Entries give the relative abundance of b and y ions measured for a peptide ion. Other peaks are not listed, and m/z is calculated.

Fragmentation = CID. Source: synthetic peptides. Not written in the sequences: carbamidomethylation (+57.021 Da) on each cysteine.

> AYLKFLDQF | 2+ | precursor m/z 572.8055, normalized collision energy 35
166.086	5	y1
235.108	28	b2
294.145	8	y2
348.192	18	b3
409.172	57	y3
426.237	2	b7²⁺
455.755	5	y7²⁺
476.287	14	b4
490.266	37	b8²⁺
522.256	5	y4
537.287	2	y8²⁺
623.355	6	b5
669.324	23	y5
736.439	100	b6
797.419	34	y6
851.466	27	b7
910.503	53	y7
979.525	50	b8

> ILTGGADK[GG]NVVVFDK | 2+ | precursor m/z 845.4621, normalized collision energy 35
262.140	5	y2
328.223	2	b3
385.245	1	b4
409.208	32	y3
508.277	33	y4
513.303	2	b6
531.801	1	y8²⁺
589.314	2	y9²⁺
591.828	2	b11²⁺
607.345	22	y5
624.833	4	y10²⁺
628.330	5	b7
641.362	1	b12²⁺
653.344	6	y11²⁺
681.854	25	y12²⁺
706.413	6	y6
714.896	3	b13²⁺
732.378	100	y13²⁺
788.920	25	y14²⁺
820.456	12	y7
870.468	4	b8
984.511	3	b9
1062.594	16	y8
1083.579	12	b10
1177.621	17	y9
1182.648	20	b11
1248.658	7	y10
1281.716	24	b12
1305.680	9	y11
1362.701	9	y12
1428.785	7	b13
1463.749	7	y13
1543.812	3	b14

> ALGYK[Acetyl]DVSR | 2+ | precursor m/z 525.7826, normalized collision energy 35
175.119	3	y1
185.128	13	b2
242.150	6	b3
262.151	11	y2
323.680	4	y5²⁺
361.219	6	y3
395.211	1	b7²⁺
405.213	19	b4
433.722	100	y7²⁺
476.246	27	y4
490.264	18	y8²⁺
575.319	11	b5
646.352	44	y5
690.346	4	b6
789.414	8	b7
809.415	11	y6
866.437	95	y7
876.446	3	b8

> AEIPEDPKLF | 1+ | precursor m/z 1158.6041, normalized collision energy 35
407.265	2	y3
504.318	100	y4
619.345	3	y5
655.293	6	b6
845.440	51	y7
880.441	4	b8
958.524	37	y8
993.525	45	b9

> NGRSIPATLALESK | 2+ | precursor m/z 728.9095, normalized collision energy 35
234.145	30	y2
328.173	7	b3
363.187	13	y3
381.224	7	y7²⁺
399.217	10	b8²⁺
415.205	10	b4
416.742	7	y8²⁺
455.759	30	b9²⁺
476.271	28	y4
491.277	37	b10²⁺
521.811	5	y10²⁺
528.289	50	b5
547.309	40	y5
547.819	10	b11²⁺
565.327	2	y11²⁺
612.341	8	b12²⁺
643.377	5	y12²⁺
655.857	7	b13²⁺
660.393	18	y6
671.888	10	y13²⁺
696.379	47	b7
761.440	8	y7
797.426	23	b8
910.510	48	b9
929.530	60	y9
981.548	67	b10
1042.614	7	y10
1094.632	55	b11
1129.646	10	y11
1223.674	100	b12
1310.706	23	b13